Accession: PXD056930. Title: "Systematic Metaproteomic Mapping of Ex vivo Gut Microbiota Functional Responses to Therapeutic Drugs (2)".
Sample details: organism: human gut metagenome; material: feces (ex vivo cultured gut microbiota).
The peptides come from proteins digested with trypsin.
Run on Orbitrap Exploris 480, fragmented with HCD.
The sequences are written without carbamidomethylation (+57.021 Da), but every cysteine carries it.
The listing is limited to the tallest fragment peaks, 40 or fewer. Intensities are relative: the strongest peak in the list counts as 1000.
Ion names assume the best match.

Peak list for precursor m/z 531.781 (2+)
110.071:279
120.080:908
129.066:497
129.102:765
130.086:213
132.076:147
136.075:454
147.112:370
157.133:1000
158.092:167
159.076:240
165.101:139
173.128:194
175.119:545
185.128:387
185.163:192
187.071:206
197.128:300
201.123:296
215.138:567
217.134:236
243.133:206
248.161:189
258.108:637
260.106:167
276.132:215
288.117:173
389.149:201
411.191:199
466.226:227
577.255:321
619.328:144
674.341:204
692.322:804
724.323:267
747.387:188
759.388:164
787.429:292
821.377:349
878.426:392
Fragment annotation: y1-H2O+ 129.10 | y1-NH3+ 130.09 | y1+ 147.11 | a2+ 157.13 | b2+ 185.13 | y2+ 248.16 | internal MQE 389.15 | y5+ 619.33 | y6+ 747.39 | y7+ 878.43
Rank 1: AIMQEIETK 99%
Chemical formula: C45H79N11O16S; Monoisotopic mass: 1061.5427 Da; Backbone bonds with an ion: 5 of 8; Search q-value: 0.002; Residues the ladder does not order: A1-I2, E5-E7